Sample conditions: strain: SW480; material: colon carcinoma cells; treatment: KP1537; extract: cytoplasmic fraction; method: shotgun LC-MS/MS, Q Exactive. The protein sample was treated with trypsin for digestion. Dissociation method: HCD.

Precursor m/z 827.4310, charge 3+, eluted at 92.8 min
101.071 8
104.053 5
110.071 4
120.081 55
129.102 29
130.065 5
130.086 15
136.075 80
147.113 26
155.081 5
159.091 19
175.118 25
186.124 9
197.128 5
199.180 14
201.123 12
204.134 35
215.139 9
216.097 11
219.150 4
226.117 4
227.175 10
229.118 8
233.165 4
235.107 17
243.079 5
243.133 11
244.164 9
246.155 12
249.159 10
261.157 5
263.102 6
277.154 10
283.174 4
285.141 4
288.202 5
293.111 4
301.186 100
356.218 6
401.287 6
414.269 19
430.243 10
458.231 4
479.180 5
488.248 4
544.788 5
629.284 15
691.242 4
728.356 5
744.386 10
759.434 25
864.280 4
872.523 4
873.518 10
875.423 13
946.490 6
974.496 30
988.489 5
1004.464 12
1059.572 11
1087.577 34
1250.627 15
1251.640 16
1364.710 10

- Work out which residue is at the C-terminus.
  That is lysine (K).

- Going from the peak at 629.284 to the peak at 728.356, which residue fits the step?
  Measured gap 99.072 versus residue mass 99.068: a match to valine (V).

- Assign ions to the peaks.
  * 147.113 = y1
* 204.134 = y2
* 301.186 = y3
* 414.269 = y4
* 744.386 = y7
* 875.423 = y8
* 1004.464 = y9
* 229.118 = b2
* 629.284 = b5
* 728.356 = b6
* 974.496 = b8
* 1087.577 = b9
* 1250.627 = b10
* 129.102 = y1-H2O
* 130.086 = y1-NH3
* 186.124 = y2-H2O
* 283.174 = y3-H2O
* 201.123 = a2
* 155.081 = int. PG
* 199.180 = int. LI-CO
* 215.139 = int. IE-CO
* 216.097 = int. SQ
* 227.175 = int. LI
* 233.165 = int. FL-CO
* 243.133 = int. IE
* 249.159 = int. LY-CO
* 261.157 = int. FL
* 277.154 = int. LY
* 356.218 = int. LIE
* 101.071 = Imm-Q
* 104.053 = Imm-M
* 120.081 = Imm-F
* 136.075 = Imm-Y
* 1251.640 = b10 isotope

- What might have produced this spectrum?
  VEREDVVFLYLIEMDSQLPGK
How sure: 99%
Competing matches: -

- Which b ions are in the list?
  b2, b5, b6, b8, b9 and b10.

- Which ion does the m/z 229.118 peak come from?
  Peak m/z 229.118 -> b2: the first 2 residues (VE), charge 1+.

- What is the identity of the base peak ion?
  m/z 301.186 is labelled y3, which refers to the last 3 residues (PGK), charge 1+.

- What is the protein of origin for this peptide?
  Rabankyrin-5 (ANKFY1, Q9P2R3), residues 228 to 248.